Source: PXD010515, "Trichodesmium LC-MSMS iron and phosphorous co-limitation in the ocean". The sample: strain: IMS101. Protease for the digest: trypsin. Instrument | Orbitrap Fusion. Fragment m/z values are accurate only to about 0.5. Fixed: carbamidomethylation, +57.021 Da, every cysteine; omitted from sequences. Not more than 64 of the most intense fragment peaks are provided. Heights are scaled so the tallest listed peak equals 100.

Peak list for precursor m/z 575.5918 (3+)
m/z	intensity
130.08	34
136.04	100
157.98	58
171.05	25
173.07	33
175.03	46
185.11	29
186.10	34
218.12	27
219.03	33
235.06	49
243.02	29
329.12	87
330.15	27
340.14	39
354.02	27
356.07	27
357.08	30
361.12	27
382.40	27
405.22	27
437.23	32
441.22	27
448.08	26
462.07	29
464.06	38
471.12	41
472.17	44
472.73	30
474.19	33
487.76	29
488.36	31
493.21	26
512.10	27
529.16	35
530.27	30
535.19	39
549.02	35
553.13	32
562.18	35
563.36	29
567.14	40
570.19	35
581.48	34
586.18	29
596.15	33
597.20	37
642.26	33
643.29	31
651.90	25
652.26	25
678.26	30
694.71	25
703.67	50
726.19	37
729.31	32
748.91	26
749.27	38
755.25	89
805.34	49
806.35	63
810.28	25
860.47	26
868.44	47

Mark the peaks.
218.12	y2 +AK
678.26	y6
749.27	y7 +A
806.35	y14++
340.14	b3 +NPQ
471.12	b4 +M
570.19	b5 +V
487.76	y9-H2O++
136.04	imm Y

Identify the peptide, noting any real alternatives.
NPQMVYDQAEEMAAK 0.99